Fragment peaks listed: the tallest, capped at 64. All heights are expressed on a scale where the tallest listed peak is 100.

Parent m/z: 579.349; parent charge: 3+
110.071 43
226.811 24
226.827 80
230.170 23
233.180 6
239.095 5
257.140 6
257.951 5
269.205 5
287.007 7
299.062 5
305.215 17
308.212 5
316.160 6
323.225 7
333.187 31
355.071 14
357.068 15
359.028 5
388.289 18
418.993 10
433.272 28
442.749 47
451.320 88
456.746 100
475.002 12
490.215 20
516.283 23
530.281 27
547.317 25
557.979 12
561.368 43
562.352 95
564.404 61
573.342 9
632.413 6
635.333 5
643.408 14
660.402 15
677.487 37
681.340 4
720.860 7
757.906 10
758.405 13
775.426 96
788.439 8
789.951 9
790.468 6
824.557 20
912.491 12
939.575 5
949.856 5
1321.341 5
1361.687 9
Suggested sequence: [TMTpro]-QNLDHFIIK[TMTpro] - 0.99
Formula: C68[13C]14H132N16[15N]4O20 | Matched intensity: 49% | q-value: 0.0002 | Species: Bdellovibrio bacteriovorus | Order not fixed by the main ion series: none
Fragment matches:
immonium H: 110.071
tag ion: 305.215
b(1)+: 433.272
y(1)+: 451.320
b(5)++: 456.746
b(6)++: 530.281
b(2)+: 547.317
y(2)+: 564.404
precursor-H2O+++: 573.342
a(3)+: 632.413
b(3)+: 660.402
y(3)+: 677.487
b(4)-NH3+: 758.405
b(4)+: 775.426
y(4)+: 824.557
b(5)+: 912.491

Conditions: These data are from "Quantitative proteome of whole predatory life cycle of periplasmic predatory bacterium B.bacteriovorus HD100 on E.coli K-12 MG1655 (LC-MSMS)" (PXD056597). Organism(s): Bdellovibrio bacteriovorus HD100. Experimental condition: strain: HD100 and K-12 MG1655; material: cell pellet; genotype: wild type; medium: Ca/HEPES buffer. The sample was digested using trypsin. MS used: Orbitrap Fusion Lumos.